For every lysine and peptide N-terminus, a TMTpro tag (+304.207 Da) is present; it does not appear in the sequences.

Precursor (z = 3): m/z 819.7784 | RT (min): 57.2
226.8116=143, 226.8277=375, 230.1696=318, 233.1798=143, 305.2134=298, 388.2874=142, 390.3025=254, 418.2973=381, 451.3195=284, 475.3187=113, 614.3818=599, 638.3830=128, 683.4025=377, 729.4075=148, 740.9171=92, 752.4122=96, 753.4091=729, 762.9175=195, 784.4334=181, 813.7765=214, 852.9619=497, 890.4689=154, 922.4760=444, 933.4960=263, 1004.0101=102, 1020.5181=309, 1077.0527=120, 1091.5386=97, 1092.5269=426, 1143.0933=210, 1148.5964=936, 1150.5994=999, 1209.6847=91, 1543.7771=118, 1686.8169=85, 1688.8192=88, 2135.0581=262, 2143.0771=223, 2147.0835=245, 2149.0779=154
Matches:
  IGYDHSDKGFDYK | 99%
Chemical formula: C94[13C]21H172N20[15N]6O32
Error: -1.0 ppm
Bonds covered: 11 of 12
Protein: S-adenosylmethionine synthase (metK, Q6MPK2)
Protein positions: 76-88
Peak assignments:
| m/z | ion |
|---|---|
| 753.4091 | b4 |
| 614.3818 | y2 |
| 852.9619 | y9++ |
| 922.4760 | b11++ |
| 1092.5269 | b7 |
| 418.2973 | b1 |
| 683.4025 | y6++ |
| 1020.5181 | y12++ |
| 305.2134 | tag ion |
| 451.3195 | y1 |
| 933.4960 | y5 |
| 390.3025 | a1 |
| 813.7765 | p-H2O+++ |
| 762.9175 | b8++ |
| 784.4334 | y8++ |
| 890.4689 | b5 |
| 729.4075 | y3 |
| 638.3830 | b3 |
| 475.3187 | b2 |
| 1004.0101 | b12++ |
| 740.9171 | y7++ |

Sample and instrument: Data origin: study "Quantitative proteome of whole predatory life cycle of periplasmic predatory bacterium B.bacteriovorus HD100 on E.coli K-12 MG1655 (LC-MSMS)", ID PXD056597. The sample was prepared from Bdellovibrio bacteriovorus HD100. Protease: trypsin. MS used: Orbitrap Fusion Lumos.